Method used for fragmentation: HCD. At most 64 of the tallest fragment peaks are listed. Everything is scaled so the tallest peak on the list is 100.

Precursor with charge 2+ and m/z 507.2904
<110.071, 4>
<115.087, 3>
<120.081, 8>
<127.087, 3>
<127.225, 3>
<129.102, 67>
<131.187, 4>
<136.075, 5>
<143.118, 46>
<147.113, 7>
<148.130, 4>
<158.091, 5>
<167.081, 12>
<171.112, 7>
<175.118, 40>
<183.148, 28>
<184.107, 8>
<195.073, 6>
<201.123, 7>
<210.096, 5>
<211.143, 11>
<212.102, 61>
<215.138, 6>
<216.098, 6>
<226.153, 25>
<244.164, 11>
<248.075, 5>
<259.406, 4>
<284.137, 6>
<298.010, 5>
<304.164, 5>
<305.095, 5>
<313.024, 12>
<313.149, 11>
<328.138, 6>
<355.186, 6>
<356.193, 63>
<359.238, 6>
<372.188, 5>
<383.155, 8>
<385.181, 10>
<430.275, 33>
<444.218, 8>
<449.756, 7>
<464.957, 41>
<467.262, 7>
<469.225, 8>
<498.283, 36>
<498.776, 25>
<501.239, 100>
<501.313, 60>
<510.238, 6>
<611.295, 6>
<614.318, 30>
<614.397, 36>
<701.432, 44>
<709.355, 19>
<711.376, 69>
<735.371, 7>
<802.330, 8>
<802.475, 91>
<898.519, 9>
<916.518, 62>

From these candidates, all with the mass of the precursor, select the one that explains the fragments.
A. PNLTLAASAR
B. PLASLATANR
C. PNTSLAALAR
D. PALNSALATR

Chosen: C (PNTSLAALAR).

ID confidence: firm
Assignments: 175.118 = y1+; 359.238 = y3+; 430.275 = y4+; 501.313 = y5+; 614.397 = y6+; 701.432 = y7+; 802.475 = y8+; 916.518 = y9+; 212.102 = b2+; 313.149 = b3+; 158.091 = y1-NH3+; 449.756 = y9-H2O++; 195.073 = b2-NH3+; 383.155 = b4-NH3+; 184.107 = a2+; 498.283 = p-H2O++; 498.776 = p-NH3++; 201.123 = int(SL); 216.098 = int(NT)